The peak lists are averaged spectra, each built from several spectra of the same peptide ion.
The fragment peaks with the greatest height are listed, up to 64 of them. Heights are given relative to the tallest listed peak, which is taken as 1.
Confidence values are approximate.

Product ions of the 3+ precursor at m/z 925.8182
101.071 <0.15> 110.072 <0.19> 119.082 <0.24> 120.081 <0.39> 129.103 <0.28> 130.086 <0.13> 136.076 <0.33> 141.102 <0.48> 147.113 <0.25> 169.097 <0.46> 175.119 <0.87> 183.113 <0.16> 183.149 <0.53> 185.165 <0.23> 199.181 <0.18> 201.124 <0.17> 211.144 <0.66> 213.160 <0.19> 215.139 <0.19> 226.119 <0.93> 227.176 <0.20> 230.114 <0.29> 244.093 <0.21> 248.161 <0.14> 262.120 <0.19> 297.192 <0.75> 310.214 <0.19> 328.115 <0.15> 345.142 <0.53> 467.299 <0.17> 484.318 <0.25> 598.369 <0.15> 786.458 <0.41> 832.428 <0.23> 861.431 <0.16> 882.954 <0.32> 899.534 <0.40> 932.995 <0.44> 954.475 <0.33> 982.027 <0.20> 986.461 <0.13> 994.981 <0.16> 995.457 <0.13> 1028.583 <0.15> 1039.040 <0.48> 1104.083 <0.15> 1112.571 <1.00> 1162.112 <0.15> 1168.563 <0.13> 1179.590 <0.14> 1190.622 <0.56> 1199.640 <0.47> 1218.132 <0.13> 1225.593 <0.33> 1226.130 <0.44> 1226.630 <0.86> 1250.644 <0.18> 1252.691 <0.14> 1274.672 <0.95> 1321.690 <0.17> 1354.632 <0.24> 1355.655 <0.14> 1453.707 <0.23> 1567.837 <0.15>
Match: AGVPAGVFNVVTGSAGAVGNELTSNPLVR with a sodium ion in place of a proton (+21.982 Da); the site is not settled (90%)
Protein match: Succinate-semialdehyde dehydrogenase [NADP(+)] GabD (gabD, P25526) | Protein positions: 199-227 | Taxon: Escherichia coli
What each peak is: 101.07 [a2], 120.08 [immonium F], 175.12 [y1], 226.12 [int(PAG)], 310.21 [int(PLV)], 467.30 [y4-NH3], 484.32 [y4], 598.37 [y5], 786.46 [y7], 832.43 [y17++], 882.95 [y18++], 899.53 [y8], 982.03 [y20++], 1039.04 [y21++], 1104.08 [y22-NH3++], 1162.11 [y23++], 1190.62 [y24++], 1226.13 [y25++], 1226.63 [y25++ M+1], 1274.67 [y26++]

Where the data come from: The sample was obtained from Escherichia coli. Fragment ions were generated by HCD.